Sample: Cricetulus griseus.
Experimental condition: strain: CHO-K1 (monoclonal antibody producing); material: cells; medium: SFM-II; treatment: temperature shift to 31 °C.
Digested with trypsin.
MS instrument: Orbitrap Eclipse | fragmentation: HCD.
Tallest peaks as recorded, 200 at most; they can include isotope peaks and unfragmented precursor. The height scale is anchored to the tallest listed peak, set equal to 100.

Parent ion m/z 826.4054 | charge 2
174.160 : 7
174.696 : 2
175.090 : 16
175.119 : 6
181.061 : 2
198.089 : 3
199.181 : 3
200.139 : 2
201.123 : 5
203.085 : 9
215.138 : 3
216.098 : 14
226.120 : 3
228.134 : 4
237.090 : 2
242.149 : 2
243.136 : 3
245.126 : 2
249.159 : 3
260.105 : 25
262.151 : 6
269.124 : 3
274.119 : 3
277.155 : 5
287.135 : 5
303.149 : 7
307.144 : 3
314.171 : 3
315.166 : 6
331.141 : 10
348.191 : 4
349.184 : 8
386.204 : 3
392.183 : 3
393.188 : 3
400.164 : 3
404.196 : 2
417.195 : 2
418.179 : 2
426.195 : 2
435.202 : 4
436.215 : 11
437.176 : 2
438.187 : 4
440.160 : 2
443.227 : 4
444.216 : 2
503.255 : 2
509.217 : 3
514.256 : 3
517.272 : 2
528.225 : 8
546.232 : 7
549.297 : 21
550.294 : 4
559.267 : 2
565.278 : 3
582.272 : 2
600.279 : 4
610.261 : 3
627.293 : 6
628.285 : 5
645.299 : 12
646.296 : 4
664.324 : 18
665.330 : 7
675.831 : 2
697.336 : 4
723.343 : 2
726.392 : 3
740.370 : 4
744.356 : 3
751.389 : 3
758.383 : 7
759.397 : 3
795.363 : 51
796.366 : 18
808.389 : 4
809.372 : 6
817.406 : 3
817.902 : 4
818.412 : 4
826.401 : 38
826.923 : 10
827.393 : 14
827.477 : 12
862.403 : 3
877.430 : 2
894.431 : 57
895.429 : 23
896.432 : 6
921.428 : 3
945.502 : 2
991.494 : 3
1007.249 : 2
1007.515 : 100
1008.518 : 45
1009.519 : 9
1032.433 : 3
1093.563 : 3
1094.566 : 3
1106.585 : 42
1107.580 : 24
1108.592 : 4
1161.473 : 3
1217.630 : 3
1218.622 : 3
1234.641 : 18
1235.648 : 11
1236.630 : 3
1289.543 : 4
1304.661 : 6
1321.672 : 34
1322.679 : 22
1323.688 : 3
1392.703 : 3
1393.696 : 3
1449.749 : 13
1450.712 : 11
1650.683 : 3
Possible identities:
1) AMGASQVLVMDLSSSR (0.99)
Modified residues: none | Theoretical neutral mass: 1650.8069 Da | Explained intensity: 71% | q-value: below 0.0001 | Neutral mass: 1650.796 Da | Order not fixed by the main ion series: A1-M2
Fragment ions:
- 175.090: a2
- 175.119: y1
- 198.089: int SQ-H2O
- 200.139: int QV-CO
- 201.123: int LS
- 203.085: b2
- 216.098: int SQ
- 228.134: int QV
- 245.126: y2-NH3
- 260.105: b3
- 262.151: y2
- 269.124: int ASQ-H2O
- 287.135: int ASQ
- 303.149: a4
- 315.166: int SQV
- 331.141: b4
- 349.184: y3
- 386.204: int ASQV
- 400.164: b5-H2O
- 418.179: b5
- 436.215: y4
- 528.225: b6-H2O
- 546.232: b6
- 549.297: y5
- 627.293: b7-H2O
- 645.299: b7
- 646.296: b7 M+1
- 664.324: y6
- 665.330: y6 M+1
- 740.370: b8-H2O
- 758.383: b8
- 795.363: y7
- 796.366: y7 M+1
- 817.406: prec-H2O^2
- 817.902: prec-NH3^2
- 894.431: y8
- 895.429: y8 M+1
- 896.432: y8 M+2
- 1007.515: y9
- 1008.518: y9 M+1
- 1009.519: y9 M+2
- 1106.585: y10
- 1107.580: y10 M+1
- 1108.592: y10 M+2
- 1234.641: y11
- 1235.648: y11 M+1
- 1321.672: y12
- 1322.679: y12 M+1
- 1323.688: y12 M+2
- 1392.703: y13
- 1393.696: y13 M+1